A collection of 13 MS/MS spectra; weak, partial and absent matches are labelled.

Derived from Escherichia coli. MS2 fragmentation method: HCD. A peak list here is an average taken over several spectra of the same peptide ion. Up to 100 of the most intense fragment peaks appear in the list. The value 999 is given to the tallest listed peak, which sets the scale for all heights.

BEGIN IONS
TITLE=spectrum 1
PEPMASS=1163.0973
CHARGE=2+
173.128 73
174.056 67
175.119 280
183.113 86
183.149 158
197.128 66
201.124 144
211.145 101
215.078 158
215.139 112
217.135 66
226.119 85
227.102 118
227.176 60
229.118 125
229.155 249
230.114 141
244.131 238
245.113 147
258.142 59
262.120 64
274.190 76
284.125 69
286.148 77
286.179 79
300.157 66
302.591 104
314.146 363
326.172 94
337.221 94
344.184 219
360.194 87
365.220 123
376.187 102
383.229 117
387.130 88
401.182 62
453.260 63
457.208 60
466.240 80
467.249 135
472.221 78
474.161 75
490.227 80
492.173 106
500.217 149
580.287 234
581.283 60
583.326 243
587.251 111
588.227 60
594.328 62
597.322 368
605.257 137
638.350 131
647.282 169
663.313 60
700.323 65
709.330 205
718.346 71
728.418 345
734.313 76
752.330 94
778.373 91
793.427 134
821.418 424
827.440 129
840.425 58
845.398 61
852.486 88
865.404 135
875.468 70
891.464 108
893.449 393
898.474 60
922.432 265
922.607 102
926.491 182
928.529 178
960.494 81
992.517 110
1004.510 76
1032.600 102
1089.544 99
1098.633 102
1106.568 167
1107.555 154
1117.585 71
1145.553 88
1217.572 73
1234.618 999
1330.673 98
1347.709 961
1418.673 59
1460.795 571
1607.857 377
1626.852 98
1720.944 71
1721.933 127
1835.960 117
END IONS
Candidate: ISW(diox)ADLFILAGNVALENSGFR (prob. 0.99)
Protein match: Catalase-peroxidase (katG, P13029) | Organism: Escherichia coli
Labelled peaks:
a2: 173.128
y1: 175.119
b2-H2O: 183.113
b2: 201.124
internal IL: 227.176
internal DL: 229.118
internal ADL: 300.157
internal DLF: 376.187
b3-H2O: 401.182
y4: 466.240
b4-H2O: 472.221
b4: 490.227
internal SW(diox)AD: 492.173
y5: 580.287
y5 isotope: 581.283
b5-H2O: 587.251
b5: 605.257
b6-H2O: 700.323
y6: 709.330
b6: 718.346
b7: 865.404
y8: 893.449
b8-H2O: 960.494
y9: 992.517
y10-NH3: 1089.544
y10: 1106.568
y10 isotope: 1107.555
y11-H2O: 1145.553
y12-NH3: 1217.572
y12: 1234.618
y13-NH3: 1330.673
y13: 1347.709
y14: 1460.795
y15: 1607.857
y16: 1720.944
y16 isotope: 1721.933
y17: 1835.960

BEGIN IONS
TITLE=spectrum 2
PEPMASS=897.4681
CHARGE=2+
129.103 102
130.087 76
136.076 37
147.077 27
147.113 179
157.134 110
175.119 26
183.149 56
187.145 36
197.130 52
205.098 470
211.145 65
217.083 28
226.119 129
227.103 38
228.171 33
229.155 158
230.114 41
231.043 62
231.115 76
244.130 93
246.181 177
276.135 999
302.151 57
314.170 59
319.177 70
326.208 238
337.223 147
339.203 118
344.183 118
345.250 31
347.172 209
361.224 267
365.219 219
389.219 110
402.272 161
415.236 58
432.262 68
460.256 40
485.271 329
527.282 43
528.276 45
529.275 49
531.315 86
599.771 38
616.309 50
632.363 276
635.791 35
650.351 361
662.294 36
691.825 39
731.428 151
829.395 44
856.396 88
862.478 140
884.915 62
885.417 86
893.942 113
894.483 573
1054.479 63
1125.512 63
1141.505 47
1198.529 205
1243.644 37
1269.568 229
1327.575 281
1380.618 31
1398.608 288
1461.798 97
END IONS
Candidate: SPKFGAIAGCMVTEGVVK (prob. 0.98)
Protein match: Translation initiation factor IF-2 (infB, P0A705) | Organism: Escherichia coli
Labelled peaks:
y1-H2O: 129.103
y1-NH3: 130.087
y1: 147.113
y2-H2O: 228.171
y2-NH3: 229.155
y2: 246.181
y3: 345.250
y4: 402.272
b9++: 415.236
a4: 432.262
b4: 460.256
y5: 531.315
y6: 632.363
y7: 731.428
y8: 862.478

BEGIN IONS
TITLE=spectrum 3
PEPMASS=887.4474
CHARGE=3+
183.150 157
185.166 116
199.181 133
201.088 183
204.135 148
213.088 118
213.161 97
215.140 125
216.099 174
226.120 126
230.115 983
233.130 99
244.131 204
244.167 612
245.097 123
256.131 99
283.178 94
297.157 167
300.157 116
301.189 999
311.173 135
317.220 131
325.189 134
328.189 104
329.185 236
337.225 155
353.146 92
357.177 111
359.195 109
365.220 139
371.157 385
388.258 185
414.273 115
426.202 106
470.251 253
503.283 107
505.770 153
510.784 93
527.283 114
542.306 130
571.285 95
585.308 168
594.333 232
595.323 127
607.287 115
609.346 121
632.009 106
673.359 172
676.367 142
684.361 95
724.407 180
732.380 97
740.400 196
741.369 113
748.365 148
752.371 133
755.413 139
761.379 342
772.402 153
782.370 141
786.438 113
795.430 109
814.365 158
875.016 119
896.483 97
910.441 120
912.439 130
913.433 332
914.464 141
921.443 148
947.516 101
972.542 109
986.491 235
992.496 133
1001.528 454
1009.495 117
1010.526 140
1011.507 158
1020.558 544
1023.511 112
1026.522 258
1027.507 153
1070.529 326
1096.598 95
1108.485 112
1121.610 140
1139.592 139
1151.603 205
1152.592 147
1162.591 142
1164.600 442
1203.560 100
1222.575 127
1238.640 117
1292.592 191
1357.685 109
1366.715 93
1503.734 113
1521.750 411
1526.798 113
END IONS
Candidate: IVDAQGN(deam)DVLIPGTDMPAQYFLPGK (prob. 0.65) or IVDAQ(deam)GNDVLIPGTDMPAQYFLPGK (prob. 0.35)
Positional isomers that this scan does not fully resolve.
Protein match: DNA-directed RNA polymerase subunit beta' (rpoC, P0A8T7) | Organism: Escherichia coli
Labelled peaks (best match):
a2: 185.166
y2: 204.135
b2: 213.161
internal PGT: 256.131
y3-H2O: 283.178
internal PAQ: 297.157
y3: 301.189
b3: 328.189
internal PGTD: 371.157
y4: 414.273
y9++: 510.784
b5: 527.283
internal PAQYF: 607.287
y6: 724.407
y14-H2O++: 752.371
y14++: 761.379
b8: 814.365
b9: 913.433
b10-NH3: 1009.495
y9: 1020.558
b10: 1026.522
b11: 1139.592
y10: 1151.603
y10 isotope: 1152.592
y14-H2O: 1503.734
y14: 1521.750

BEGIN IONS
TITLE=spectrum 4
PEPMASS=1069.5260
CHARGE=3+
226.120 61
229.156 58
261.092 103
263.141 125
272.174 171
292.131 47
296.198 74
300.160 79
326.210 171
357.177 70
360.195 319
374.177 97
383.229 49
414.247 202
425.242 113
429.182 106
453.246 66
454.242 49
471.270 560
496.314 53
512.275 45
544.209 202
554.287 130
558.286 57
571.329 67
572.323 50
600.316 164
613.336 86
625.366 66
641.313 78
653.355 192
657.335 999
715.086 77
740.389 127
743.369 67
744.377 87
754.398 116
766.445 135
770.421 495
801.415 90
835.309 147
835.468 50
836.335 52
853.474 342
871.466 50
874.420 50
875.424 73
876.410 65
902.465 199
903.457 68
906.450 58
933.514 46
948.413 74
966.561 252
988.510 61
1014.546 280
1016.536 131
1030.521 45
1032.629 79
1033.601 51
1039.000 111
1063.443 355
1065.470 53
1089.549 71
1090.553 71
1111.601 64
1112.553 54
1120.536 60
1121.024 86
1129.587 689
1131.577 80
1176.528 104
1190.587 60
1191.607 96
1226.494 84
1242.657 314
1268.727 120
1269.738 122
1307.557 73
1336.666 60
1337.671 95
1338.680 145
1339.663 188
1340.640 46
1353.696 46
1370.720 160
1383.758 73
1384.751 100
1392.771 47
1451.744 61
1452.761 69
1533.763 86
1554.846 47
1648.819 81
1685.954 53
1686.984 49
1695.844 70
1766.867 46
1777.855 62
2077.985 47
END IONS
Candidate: LSPVVEEVLYPAMEDYQ(deam)LDIMIGEGPAAR (prob. 0.99)
Protein match: Holliday junction branch migration complex subunit RuvB (ruvB, P0A812) | Organism: Escherichia coli
Labelled peaks:
internal GPA: 226.120
internal ME: 261.092
internal PVV: 296.198
internal IGE: 300.160
internal IGEG: 357.177
internal SPVV: 383.229
y4: 414.247
internal PVVE: 425.242
internal PAME: 429.182
y5-NH3: 454.242
y5: 471.270
b5: 496.314
internal PAMED: 544.209
internal PVVEE: 554.287
y6: 600.316
b6: 625.366
internal PVVEEV: 653.355
y7: 657.335
b7: 754.398
y8: 770.421
b8-H2O: 835.468
b8: 853.474
b9: 966.561
y10: 1014.546
b10-H2O: 1111.601
y11-NH3: 1112.553
y20++: 1121.024
y12: 1242.657
y13-H2O: 1353.696
b18: 2077.985

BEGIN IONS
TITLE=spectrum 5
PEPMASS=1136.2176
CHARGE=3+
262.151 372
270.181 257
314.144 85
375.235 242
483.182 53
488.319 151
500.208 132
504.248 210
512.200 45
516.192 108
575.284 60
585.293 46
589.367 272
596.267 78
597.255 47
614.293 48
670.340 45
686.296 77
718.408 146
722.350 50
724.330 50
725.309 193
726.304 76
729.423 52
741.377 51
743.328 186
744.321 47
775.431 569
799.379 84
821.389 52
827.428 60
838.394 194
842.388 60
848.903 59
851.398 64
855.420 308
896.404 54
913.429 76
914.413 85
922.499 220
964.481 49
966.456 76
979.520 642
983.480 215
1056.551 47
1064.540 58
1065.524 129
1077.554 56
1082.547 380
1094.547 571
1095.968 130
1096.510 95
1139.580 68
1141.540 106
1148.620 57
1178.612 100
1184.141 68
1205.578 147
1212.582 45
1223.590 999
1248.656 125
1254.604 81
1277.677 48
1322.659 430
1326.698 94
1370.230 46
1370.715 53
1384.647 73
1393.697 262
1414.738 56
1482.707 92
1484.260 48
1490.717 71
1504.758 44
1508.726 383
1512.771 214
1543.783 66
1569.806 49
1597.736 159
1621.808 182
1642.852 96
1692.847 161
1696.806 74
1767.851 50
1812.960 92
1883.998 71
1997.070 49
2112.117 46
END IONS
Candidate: QGELEIQVGDEVDVALDAVEDGFGET(hexnac)LLSR (prob. 0.55)
Labelled peaks:
y2: 262.151
y3: 375.235
y4: 488.319
b6: 670.340
y5-NH3: 775.431
y19-NH3++: 1096.510
y12-NH3: 1508.726

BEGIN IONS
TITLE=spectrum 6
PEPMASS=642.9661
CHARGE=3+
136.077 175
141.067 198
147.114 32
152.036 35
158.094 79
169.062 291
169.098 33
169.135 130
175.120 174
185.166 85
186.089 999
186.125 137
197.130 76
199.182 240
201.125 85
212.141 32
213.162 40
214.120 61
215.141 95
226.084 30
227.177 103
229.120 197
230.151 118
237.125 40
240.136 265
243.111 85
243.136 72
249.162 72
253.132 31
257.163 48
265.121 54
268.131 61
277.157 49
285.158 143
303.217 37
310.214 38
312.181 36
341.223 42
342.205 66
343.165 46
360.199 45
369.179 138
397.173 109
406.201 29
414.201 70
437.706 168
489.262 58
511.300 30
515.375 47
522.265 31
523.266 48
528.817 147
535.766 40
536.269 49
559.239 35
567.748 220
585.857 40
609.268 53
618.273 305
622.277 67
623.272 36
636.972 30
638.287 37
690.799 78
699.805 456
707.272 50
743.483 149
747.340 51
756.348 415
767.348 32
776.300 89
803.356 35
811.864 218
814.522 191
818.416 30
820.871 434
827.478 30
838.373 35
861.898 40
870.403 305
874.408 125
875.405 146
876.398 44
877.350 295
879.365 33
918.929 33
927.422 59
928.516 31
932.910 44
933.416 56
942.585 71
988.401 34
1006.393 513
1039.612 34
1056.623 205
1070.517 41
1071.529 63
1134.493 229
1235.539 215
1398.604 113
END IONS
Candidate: ANVEIYTKETCPYCHR (prob. 0.90)
Protein match: Glutaredoxin 3 (grxC, P0AC62) | Organism: Escherichia coli
Labelled peaks:
immonium Y: 136.077
a2: 158.094
b2-NH3: 169.062
y1: 175.120
b2: 186.089
a3: 257.163
b3-NH3: 268.131
b3: 285.158
y2: 312.181
internal VEI: 342.205
internal NVE: 343.165
b4-NH3: 397.173
internal EIY: 406.201
b4: 414.201
internal YTKE: 522.265
parent-H2O+++: 636.972
y7: 879.365

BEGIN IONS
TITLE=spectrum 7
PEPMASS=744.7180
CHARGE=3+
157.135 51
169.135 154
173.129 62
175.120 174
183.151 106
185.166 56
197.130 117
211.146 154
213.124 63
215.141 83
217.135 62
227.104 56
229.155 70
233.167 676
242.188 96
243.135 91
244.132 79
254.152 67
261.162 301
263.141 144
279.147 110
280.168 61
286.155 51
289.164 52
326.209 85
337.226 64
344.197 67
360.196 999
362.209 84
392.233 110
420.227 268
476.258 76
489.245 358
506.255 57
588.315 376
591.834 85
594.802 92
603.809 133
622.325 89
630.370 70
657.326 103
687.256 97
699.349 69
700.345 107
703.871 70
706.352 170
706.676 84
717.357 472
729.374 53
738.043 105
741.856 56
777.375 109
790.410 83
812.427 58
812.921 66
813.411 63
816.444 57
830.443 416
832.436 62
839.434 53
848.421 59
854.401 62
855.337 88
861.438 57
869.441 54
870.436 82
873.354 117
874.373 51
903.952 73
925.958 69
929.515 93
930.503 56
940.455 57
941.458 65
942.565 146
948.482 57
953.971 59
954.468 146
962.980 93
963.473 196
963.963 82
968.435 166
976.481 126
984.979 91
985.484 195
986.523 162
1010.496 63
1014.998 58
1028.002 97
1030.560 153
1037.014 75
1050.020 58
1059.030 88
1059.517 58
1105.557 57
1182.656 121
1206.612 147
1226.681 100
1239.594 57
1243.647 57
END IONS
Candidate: IFTED(co2)GVSIPVTVIEVEANR (prob. 0.99)
Protein match: Large ribosomal subunit protein uL3 (rplC, P60438) | Organism: Escherichia coli
Labelled peaks:
internal PV-CO: 169.135
y1: 175.120
internal IP-CO: 183.151
internal PV: 197.130
internal IP: 211.146
internal IE-CO: 215.141
a2: 233.167
internal IE: 243.135
internal GVS: 244.132
b2: 261.162
y2: 289.164
b3-H2O: 344.197
b3: 362.209
y4: 489.245
y5: 588.315
y6-H2O: 699.349
y6: 717.357
y7-H2O: 812.427
y7-NH3: 813.411
y7: 830.443
y8: 929.515
y8 isotope: 930.503
y9: 1030.560
y11: 1226.681

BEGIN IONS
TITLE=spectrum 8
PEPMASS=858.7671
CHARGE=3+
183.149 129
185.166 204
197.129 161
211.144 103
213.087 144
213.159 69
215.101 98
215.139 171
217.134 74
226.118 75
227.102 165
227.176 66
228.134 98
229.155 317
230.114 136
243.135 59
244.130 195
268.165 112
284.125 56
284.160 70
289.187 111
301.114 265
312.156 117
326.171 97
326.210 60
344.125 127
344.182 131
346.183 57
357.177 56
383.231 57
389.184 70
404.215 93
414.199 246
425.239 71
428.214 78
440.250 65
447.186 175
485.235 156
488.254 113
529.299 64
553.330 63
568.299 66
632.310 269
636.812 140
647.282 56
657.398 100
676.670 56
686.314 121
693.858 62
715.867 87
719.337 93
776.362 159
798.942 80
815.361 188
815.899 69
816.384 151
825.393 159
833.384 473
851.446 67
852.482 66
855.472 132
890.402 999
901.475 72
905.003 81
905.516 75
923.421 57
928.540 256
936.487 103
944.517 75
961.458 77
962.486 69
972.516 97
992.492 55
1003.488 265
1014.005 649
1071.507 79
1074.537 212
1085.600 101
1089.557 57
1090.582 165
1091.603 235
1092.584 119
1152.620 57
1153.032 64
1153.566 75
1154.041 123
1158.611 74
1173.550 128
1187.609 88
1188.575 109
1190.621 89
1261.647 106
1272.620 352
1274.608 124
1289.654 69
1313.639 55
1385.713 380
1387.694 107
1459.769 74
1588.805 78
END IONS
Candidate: GAELANSF(no2)KPDVIIALGGGSPMDAAK (prob. 0.90)
Protein match: Bifunctional aldehyde-alcohol dehydrogenase AdhE (adhE, P0A9Q7) | Organism: Escherichia coli
Labelled peaks:
internal LGG: 228.134
a3: 230.114
y3: 289.187
internal PDV: 312.156
internal PMD: 344.125
y4: 404.215
internal PDVI: 425.239
internal ELAN: 428.214
internal KPDV: 440.250
y6: 632.310
y7: 719.337
y8: 776.362
y9: 833.384
y10: 890.402
y11: 1003.488
y12: 1074.537
y13: 1187.609
b12: 1274.608
b13: 1387.694

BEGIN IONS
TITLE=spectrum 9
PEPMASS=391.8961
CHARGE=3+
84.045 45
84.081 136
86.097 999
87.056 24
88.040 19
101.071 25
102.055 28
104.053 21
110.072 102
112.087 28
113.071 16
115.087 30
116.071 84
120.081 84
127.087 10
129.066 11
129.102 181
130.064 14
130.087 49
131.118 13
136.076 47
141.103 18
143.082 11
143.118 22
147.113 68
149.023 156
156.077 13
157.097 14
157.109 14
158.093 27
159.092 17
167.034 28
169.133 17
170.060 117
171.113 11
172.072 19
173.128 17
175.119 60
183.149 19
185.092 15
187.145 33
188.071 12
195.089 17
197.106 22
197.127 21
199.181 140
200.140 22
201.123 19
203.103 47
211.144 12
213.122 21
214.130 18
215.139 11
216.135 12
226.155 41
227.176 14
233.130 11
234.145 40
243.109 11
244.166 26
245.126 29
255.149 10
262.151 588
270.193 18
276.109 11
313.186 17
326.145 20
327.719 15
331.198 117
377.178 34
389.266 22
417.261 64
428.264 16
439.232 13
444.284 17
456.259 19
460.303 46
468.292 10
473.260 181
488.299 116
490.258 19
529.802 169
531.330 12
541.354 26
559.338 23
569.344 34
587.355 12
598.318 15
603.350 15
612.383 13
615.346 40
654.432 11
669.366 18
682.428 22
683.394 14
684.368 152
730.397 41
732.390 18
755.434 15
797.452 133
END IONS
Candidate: RLFAAGNLPSK (prob. 0.99)
Protein match: Purine nucleoside phosphorylase YfiH (yfiH, P33644) | Organism: Escherichia coli
Labelled peaks:
immonium K-NH3: 84.081
immonium L/I: 86.097
immonium N: 87.056
immonium R-NH3: 112.087
immonium F: 120.081
b2-NH3++: 127.087
y1-H2O: 129.102
y1-NH3: 130.087
y1: 147.113
y3-H2O++: 157.097
y4-NH3++: 214.130
y2-H2O: 216.135
y2: 234.145
internal AGN: 243.109
b2: 270.193
y3-H2O: 313.186
y3: 331.198
a3: 389.266
b3: 417.261
y4: 444.284
a4: 460.303
b4: 488.299
b5: 559.338
y6-NH3: 598.318
y6: 615.346
b7: 730.397

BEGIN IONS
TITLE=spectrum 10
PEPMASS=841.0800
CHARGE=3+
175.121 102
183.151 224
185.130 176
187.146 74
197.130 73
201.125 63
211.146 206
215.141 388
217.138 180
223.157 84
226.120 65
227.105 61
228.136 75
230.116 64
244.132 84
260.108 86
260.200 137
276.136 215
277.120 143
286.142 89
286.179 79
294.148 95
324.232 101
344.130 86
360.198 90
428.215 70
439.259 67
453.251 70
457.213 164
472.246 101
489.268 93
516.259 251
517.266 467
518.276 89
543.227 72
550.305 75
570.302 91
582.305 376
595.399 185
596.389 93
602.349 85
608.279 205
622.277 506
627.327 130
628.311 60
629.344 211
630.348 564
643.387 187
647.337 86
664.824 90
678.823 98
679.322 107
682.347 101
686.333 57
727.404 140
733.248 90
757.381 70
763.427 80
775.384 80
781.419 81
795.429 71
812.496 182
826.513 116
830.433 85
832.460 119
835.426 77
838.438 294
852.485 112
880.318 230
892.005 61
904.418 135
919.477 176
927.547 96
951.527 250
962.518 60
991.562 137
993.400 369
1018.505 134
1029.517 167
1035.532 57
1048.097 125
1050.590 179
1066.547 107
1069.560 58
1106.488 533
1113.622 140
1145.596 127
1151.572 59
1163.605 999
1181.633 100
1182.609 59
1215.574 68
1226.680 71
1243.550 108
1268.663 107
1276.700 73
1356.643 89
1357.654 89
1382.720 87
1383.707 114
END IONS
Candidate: DCYICHFLLHLPFSGKEEELK (prob. 0.90)
Labelled peaks:
y2: 260.200
y4: 518.276
y10++: 582.305
y5-H2O: 629.344
y11-NH3++: 630.348
y5: 647.337
y7: 832.460
parent-NH3+++: 835.426
y8: 919.477
y16++: 962.518
y9: 1066.547
y10-H2O: 1145.596
y10: 1163.605
y11: 1276.700

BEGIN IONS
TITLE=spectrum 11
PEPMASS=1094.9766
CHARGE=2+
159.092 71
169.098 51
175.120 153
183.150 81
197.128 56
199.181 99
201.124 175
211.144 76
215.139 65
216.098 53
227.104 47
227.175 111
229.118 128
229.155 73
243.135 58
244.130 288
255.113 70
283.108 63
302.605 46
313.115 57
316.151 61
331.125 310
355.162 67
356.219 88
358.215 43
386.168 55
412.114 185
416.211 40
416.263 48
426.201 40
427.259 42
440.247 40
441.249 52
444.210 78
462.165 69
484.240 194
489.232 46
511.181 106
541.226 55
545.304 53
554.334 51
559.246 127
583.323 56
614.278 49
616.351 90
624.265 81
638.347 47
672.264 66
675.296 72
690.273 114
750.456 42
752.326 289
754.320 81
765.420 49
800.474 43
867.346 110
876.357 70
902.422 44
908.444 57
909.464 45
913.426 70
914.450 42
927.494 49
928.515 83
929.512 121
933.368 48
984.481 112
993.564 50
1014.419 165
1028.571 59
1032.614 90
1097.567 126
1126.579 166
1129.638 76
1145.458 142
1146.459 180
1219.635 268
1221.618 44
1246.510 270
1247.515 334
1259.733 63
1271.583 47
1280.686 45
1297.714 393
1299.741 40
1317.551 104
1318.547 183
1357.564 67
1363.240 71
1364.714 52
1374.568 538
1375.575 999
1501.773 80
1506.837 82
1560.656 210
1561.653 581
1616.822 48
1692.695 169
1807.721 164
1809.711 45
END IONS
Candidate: DLSGADMWGATM(ox)FDQLVC(cam)R (prob. 0.90)
Protein match: Quinoprotein glucose dehydrogenase (gcd, P15877) | Organism: Escherichia coli
Labelled peaks:
immonium W: 159.092
y1: 175.120
a2: 201.124
b2: 229.118
b3: 316.151
b4-H2O: 355.162
y3-H2O: 416.211
b5-H2O: 426.201
b5: 444.210
b6-H2O: 541.226
b7-H2O: 672.264
b7: 690.273
b8: 876.357

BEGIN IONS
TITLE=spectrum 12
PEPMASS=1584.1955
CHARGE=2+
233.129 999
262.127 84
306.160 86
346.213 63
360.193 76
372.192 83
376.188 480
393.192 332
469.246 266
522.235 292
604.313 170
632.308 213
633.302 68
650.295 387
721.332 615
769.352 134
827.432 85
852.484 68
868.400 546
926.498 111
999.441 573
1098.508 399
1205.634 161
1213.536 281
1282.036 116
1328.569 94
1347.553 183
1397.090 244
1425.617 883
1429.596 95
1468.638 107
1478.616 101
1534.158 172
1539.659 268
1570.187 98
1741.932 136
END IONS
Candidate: VGCMLAMVPLYPYSCNPDDVMFAQESMR (prob. 0.90)
Protein match: 6-phospho-beta-glucosidase BglA (bglA, Q46829) | Organism: Escherichia coli
Labelled peaks:
y2: 306.160
y3: 393.192
y4: 522.235
y5: 650.295
y6: 721.332
y7: 868.400
y8: 999.441
y9: 1098.508
y10: 1213.536
y11: 1328.569
y12: 1425.617
y13: 1539.659

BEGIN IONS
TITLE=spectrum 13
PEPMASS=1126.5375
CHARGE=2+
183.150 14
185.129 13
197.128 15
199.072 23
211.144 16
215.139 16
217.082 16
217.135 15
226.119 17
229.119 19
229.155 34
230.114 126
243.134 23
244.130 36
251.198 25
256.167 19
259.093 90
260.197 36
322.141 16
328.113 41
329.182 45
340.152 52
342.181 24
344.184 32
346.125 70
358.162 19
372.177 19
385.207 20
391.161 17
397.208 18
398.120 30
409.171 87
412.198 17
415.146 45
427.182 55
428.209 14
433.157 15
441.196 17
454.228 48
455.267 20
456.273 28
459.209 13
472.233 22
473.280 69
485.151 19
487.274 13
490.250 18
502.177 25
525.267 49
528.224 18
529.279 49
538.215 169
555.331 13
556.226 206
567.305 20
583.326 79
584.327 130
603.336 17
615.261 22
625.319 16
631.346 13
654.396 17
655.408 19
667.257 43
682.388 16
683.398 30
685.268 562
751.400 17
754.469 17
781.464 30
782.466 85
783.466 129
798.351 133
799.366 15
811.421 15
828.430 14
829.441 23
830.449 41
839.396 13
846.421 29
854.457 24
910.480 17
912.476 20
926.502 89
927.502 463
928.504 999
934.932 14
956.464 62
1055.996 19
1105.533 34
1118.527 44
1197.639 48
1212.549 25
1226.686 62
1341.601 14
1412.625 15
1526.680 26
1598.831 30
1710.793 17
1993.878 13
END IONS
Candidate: (ac)-VLESAIANAEHNDGADIDDLK (prob. 0.90)
Protein match: Large ribosomal subunit protein uL22 (rplV, P61175) | Organism: Escherichia coli
Labelled peaks:
y2: 260.197
y4-H2O: 472.233
y4: 490.250
y5: 603.336
y15++: 799.366
y8: 846.421
y18++: 934.932
y20++: 1055.996
y11: 1212.549
y12: 1341.601
y13: 1412.625
y14: 1526.680
y16: 1710.793